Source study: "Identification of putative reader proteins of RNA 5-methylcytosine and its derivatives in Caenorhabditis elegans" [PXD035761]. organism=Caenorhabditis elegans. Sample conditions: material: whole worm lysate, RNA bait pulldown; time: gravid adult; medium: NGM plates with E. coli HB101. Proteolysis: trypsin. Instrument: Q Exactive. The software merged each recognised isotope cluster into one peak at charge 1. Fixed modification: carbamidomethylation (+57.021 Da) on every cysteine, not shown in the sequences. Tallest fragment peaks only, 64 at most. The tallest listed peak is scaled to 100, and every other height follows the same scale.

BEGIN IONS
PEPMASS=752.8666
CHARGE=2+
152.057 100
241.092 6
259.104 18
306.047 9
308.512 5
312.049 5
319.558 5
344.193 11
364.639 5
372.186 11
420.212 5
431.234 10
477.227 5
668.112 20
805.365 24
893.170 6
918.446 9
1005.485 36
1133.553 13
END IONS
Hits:
1. GSNIQSLGEAAGGSEK 90%
Mods: none; Precursor mass error: +1.4 ppm; Bonds covered: 7 of 15; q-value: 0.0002; Protein: PWWP domain-containing protein (CELE_F43G9.4, Q93718); Taxon: Caenorhabditis elegans; Order taken from the database: G1-N3, G8-A11, G13-K16
Identified fragments: y11 = 1005.485 | y9 = 805.365 | b3 = 259.104 | y12 = 1133.553 | b4 = 372.186 | a4 = 344.193 | y10 = 918.446 | b3-H2O = 241.092 | y5 = 477.227 | y4 = 420.212